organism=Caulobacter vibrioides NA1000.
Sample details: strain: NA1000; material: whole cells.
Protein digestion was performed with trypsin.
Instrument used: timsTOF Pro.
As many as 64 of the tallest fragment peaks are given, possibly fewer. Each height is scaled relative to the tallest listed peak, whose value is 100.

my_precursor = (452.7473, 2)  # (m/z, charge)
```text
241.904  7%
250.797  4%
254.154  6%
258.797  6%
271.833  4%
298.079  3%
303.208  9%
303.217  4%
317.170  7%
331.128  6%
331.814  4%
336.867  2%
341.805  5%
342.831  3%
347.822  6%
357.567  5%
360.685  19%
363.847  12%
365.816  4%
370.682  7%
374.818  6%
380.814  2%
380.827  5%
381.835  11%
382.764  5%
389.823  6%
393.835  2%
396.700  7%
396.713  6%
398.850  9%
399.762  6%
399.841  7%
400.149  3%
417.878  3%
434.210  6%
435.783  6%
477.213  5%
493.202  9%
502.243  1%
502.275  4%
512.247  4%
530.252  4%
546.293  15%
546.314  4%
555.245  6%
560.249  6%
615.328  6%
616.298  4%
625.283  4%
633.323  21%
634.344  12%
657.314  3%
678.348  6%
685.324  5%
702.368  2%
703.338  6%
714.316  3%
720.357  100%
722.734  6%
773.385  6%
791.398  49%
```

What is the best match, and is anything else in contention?
LASSNEKR
Confidence in the match: secure

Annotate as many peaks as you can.
* 254.154 = b3-H2O
* 303.217 = y2
* 317.170 = y5²⁺
* 360.685 = y6²⁺
* 546.293 = y4
* 615.328 = y5-H2O
* 616.298 = y5-NH3
* 633.323 = y5
* 703.338 = y6-NH3
* 720.357 = y6
* 773.385 = y7-H2O
* 791.398 = y7

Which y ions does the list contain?
y2, y4, y5, y6 and y7.

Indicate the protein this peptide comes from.
Oxalurate catabolism protein HpxZ (CCNA_02697, A0A0H3CB92), residues 131 to 138.

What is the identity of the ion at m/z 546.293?
m/z 546.293 represents y4, namely the last 4 residues (NEKR), charge 1+.